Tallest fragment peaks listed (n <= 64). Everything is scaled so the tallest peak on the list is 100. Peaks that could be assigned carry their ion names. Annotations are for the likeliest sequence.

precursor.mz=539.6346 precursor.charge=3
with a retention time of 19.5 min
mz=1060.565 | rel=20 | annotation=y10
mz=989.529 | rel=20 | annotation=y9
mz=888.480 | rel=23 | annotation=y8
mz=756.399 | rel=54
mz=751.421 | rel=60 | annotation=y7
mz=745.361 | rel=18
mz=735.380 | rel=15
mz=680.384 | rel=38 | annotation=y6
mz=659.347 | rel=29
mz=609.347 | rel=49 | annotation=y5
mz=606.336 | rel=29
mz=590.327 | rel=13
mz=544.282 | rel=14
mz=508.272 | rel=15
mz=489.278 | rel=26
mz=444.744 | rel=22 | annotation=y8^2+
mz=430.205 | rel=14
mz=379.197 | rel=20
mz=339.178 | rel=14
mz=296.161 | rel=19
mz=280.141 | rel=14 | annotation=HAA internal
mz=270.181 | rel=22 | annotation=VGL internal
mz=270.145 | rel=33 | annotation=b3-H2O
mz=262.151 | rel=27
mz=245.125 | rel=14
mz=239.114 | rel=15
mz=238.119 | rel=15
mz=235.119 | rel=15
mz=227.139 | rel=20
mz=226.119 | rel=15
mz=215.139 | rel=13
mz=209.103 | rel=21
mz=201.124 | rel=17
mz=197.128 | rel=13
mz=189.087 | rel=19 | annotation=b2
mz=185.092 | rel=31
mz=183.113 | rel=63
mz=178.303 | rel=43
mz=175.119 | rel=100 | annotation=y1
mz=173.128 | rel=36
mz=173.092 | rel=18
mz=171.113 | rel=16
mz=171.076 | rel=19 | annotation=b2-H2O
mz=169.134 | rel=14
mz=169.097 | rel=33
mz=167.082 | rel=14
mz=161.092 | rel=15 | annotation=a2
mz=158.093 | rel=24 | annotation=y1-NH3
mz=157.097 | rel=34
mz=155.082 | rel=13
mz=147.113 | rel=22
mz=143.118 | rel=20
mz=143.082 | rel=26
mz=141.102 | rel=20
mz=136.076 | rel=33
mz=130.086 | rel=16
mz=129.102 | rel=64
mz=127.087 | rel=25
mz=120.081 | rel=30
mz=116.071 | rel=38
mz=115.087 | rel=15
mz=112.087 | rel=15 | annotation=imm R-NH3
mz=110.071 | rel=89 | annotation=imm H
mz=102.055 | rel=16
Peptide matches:
  STVGLVATHAAPHTVR: high, 99%
Modified residues: none
Molecular formula: C70H117N23O21
Calculated mass: 1615.8794 Da
Explained intensity: 35%
Backbone bonds with an ion: 8 of 15
Source protein: Uncharacterized protein (O3P69_000091, A0AAW0UVL7)
Position in protein: 81-96
Measured neutral mass: 1615.882 Da

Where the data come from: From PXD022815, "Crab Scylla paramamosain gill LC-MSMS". The analysed material came from Scylla paramamosain. The digestion used trypsin. Spectra were acquired by HCD fragmentation; the instrument was Orbitrap Fusion Lumos.